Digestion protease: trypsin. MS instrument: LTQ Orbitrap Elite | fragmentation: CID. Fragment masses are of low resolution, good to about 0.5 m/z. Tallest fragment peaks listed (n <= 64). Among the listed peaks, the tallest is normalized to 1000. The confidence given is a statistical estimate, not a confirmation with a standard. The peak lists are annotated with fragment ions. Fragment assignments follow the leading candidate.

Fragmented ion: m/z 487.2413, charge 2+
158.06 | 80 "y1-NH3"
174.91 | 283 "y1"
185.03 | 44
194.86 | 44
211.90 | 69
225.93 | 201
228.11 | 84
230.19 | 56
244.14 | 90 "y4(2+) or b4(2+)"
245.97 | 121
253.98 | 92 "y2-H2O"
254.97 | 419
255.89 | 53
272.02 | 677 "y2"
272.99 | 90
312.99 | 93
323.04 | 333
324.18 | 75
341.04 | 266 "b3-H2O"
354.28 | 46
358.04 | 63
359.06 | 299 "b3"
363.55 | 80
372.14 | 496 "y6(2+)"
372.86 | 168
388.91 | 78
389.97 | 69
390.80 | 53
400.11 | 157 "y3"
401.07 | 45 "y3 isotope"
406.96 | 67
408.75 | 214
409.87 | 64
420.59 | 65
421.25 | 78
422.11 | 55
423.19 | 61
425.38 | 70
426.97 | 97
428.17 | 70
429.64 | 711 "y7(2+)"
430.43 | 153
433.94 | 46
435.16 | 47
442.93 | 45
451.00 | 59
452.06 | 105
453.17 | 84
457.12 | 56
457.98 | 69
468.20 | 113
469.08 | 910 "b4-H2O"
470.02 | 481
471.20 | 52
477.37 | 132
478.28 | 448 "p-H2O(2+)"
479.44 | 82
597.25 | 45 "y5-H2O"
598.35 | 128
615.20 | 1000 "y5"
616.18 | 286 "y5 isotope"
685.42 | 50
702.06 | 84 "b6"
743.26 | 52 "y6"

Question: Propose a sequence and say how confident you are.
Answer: DDKQSQPR
Confidence: 99%
Lower-ranked matches: -

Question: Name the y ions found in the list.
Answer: y1, y2, y3, y5, y6 and y7.

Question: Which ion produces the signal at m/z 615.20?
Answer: The annotation at m/z 615.20 is y5, which stands for the last 5 residues (QSQPR), charge 1+.

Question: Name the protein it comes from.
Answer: Uncharacterized tRNA/rRNA methyltransferase YfiF (yfiF, P0AGJ6), residues 53 to 60.

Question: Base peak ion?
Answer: Ion: y5. m/z: 615.20. Corresponds to the last 5 residues (QSQPR), charge 1+.